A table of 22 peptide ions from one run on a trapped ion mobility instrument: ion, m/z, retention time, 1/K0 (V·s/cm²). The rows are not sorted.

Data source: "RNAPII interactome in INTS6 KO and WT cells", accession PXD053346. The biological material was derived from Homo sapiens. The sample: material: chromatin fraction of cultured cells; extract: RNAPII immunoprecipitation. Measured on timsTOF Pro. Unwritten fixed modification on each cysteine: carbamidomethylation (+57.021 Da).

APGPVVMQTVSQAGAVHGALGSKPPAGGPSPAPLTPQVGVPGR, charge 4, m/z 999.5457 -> 1/K0 1.055, RT 29.6 min
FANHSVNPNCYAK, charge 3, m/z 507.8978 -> 1/K0 0.805, RT 12.1 min
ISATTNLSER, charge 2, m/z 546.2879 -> 1/K0 0.839, RT 12.6 min
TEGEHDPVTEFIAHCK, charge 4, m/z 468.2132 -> 1/K0 0.762, RT 23.4 min
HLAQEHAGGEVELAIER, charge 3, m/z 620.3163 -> 1/K0 0.823, RT 17.4 min
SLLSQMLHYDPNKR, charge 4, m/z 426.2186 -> 1/K0 0.732, RT 29.9 min
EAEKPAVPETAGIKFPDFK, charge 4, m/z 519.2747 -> 1/K0 0.858, RT 27.1 min
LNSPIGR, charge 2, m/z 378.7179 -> 1/K0 0.725, RT 12.8 min
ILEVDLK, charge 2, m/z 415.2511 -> 1/K0 0.774, RT 22.8 min
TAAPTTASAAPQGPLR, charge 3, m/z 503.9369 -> 1/K0 0.825, RT 15.6 min
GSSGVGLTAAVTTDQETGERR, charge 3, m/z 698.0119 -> 1/K0 0.906, RT 17.1 min
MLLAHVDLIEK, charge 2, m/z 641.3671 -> 1/K0 0.957, RT 27.3 min
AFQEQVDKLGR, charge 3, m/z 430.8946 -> 1/K0 0.723, RT 15.7 min
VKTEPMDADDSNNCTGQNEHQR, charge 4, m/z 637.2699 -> 1/K0 0.828, RT 7.8 min
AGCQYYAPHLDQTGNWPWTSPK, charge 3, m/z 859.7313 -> 1/K0 0.953, RT 30.5 min
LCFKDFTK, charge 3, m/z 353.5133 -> 1/K0 0.710, RT 21.3 min
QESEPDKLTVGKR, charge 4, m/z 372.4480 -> 1/K0 0.711, RT 8.8 min
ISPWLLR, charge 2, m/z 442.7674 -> 1/K0 0.782, RT 29.7 min
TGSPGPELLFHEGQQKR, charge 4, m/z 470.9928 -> 1/K0 0.756, RT 19.7 min
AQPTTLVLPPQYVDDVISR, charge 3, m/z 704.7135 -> 1/K0 0.849, RT 38.0 min
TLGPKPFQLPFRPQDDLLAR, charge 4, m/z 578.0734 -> 1/K0 0.866, RT 32.9 min
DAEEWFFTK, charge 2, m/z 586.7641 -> 1/K0 0.865, RT 33.1 min